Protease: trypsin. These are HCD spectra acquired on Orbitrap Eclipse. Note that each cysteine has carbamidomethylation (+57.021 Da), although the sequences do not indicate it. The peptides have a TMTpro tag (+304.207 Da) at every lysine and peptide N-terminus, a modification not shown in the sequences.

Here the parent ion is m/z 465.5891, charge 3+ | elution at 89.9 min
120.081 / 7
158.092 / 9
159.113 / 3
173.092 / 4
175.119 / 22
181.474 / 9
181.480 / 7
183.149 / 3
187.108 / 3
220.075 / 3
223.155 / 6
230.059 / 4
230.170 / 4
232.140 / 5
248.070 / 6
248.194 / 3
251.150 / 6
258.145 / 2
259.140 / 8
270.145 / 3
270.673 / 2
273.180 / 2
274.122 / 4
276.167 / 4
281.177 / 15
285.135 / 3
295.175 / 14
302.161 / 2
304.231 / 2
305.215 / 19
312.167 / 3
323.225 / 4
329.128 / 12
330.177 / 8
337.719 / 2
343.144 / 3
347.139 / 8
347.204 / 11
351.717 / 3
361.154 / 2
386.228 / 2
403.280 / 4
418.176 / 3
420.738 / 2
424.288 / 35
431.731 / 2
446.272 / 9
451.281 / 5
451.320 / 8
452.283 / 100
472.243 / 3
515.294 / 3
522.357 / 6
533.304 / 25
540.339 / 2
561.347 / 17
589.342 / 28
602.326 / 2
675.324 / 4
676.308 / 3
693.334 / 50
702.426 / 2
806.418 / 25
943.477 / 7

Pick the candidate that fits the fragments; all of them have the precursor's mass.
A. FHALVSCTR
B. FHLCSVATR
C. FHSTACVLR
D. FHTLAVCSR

Choose B, FHLCSVATR.

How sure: near certain, 99%
Peak identities:
* 120.081 = immonium F
* 158.092 = y1-NH3
* 159.113 = SV-CO internal
* 173.092 = AT internal
* 175.119 = y1
* 187.108 = SV internal
* 220.075 = CS-CO internal
* 223.155 = HL-CO internal
* 230.059 = CS-H2O internal
* 248.070 = CS internal
* 251.150 = HL internal
* 258.145 = SVA internal
* 259.140 = y2-NH3
* 274.122 = LC internal
* 276.167 = y2
* 295.175 = b2^2
* 305.215 = tag ion
* 329.128 = CSV-H2O internal
* 330.177 = y3-NH3
* 343.144 = LCS-H2O internal
* 347.139 = CSV internal
* 347.204 = y3
* 351.717 = b3^2
* 361.154 = LCS internal
* 418.176 = CSVA internal
* 424.288 = a1
* 431.731 = b4^2
* 446.272 = y4
* 452.283 = b1
* 472.243 = y8^2
* 515.294 = y5-H2O
* 533.304 = y5
* 561.347 = a2
* 589.342 = b2
* 675.324 = y6-H2O
* 676.308 = y6-NH3
* 693.334 = y6
* 702.426 = b3
* 806.418 = y7
* 943.477 = y8